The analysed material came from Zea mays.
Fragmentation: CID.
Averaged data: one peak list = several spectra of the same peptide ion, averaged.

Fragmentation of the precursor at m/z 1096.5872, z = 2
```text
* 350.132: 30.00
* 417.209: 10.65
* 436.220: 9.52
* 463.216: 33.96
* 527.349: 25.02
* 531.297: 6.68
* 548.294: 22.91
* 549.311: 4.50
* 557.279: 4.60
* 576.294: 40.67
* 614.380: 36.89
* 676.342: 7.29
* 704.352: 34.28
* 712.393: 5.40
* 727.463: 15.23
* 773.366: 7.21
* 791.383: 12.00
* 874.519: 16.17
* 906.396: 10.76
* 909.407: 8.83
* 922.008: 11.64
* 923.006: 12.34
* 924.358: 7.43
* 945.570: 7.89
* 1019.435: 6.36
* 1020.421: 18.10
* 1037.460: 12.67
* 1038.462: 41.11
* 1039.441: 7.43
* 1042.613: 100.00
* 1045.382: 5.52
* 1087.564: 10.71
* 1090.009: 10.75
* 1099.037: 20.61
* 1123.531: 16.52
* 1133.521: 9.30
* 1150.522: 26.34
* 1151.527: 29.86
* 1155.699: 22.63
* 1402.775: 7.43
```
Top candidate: EGYLIQSDMLPAFISPVLAK [very high, 99%]
Mods: none
Calculated monoisotopic mass: 2191.1599 Da
Explained intensity: 74%
Backbone bonds with an ion: 13 of 19
Order not shown by the fragments: E1-Y3, P16-K20
Identified fragments:
350.132: b3
463.216: b4
527.349: y5
548.294: a5
576.294: b5
614.380: y6
704.352: b6
727.463: y7
773.366: b7-H2O
791.383: b7
874.519: y8
906.396: b8
922.008: y17(2+)
945.570: y9
1019.435: b9-H2O
1020.421: b9-NH3
1037.460: b9
1042.613: y10
1087.564: prec-H2O(2+)
1133.521: b10-NH3
1150.522: b10
1151.527: b10 13C
1155.699: y11